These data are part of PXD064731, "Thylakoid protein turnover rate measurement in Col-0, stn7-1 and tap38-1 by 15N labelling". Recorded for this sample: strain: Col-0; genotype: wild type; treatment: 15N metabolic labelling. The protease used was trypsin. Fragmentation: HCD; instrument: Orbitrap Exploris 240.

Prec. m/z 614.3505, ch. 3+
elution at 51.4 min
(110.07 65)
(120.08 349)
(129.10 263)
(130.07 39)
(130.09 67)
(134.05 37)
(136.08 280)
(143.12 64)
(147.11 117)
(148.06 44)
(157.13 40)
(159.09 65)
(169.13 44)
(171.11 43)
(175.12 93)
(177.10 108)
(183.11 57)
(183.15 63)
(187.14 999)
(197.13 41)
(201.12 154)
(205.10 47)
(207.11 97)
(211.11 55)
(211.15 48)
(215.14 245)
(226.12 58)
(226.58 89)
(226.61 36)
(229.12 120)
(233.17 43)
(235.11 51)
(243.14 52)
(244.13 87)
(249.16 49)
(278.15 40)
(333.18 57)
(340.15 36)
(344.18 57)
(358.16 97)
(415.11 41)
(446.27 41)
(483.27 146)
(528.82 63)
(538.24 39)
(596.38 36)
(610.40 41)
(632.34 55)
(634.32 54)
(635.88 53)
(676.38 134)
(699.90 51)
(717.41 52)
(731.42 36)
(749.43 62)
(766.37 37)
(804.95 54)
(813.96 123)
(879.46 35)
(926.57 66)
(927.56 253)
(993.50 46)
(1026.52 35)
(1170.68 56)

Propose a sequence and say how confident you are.
  TIEVEVDKPLGLTLGQ[Deamidated]K (prob. 98%)

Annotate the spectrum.
y1-18: 129.10
y2-17^2: 130.07
y1-17: 130.09
y1: 147.11
a2: 187.14
b2-18: 197.13
b2: 215.14
y3: 333.18
internal EVE-18: 340.15
b3: 344.18
internal EVE: 358.16
y4: 446.27
y13^2: 699.90
y7: 717.41
y14^2: 749.43
y15-18^2: 804.95
y15^2: 813.96
y9: 927.56
y11: 1170.68

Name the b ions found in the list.
b2 and b3.

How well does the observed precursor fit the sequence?
m/z (calc) = 614.3471; error = +5.6 ppm.

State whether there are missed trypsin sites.
None present.

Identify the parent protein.
Rubredoxin family protein (AN1_LOCUS22495, A0A5S9Y595), residues 85 to 101 (other genes whose proteins hold it: 2).